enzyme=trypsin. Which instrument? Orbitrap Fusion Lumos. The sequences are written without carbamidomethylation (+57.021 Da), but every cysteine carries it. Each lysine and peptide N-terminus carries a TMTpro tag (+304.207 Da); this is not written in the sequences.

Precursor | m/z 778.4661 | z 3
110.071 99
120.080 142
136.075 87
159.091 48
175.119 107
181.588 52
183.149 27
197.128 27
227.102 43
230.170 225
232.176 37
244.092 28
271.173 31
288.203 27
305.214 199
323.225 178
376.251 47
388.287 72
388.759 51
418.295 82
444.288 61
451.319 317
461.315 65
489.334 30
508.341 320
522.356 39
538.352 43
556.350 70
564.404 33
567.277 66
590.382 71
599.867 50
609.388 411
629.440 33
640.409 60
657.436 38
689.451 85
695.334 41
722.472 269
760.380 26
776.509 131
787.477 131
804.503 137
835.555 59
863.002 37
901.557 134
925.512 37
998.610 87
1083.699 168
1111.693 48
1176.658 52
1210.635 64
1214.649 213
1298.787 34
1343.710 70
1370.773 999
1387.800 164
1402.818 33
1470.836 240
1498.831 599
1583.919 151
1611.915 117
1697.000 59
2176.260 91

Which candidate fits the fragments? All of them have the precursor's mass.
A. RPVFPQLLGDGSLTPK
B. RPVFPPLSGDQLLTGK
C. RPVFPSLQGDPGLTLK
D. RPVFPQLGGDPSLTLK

Answer: B

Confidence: confident
Explained peaks:
| m/z | ion |
|---|---|
| 1370.77 | b10 |
| 1498.83 | b11 |
| 609.39 | y3 |
| 508.34 | y2 |
| 451.32 | y1 |
| 722.47 | y4 |
| 1470.84 | a11 |
| 305.21 | cleaved tag |
| 1083.70 | a7 |
| 1583.92 | a12 |
| 120.08 | imm(F) |
| 804.50 | b4 |
| 901.56 | b5 |
| 787.48 | b4-NH3 |
| 776.51 | a4 |
| 1611.92 | b12 |
| 998.61 | b6 |
| 556.35 | b7^2 |
| 567.28 | int(PPLSGD) |
| 461.32 | b1 |
| 640.41 | b3-NH3 |
| 835.56 | y5 |
| 599.87 | b8^2 |
| 1111.69 | b7 |
| 657.44 | b3 |
| 863.00 | b13^2 |
| 629.44 | a3 |
| 271.17 | b2-NH3^2 |
| 244.09 | int(DQ) |
| 197.13 | int(PV) |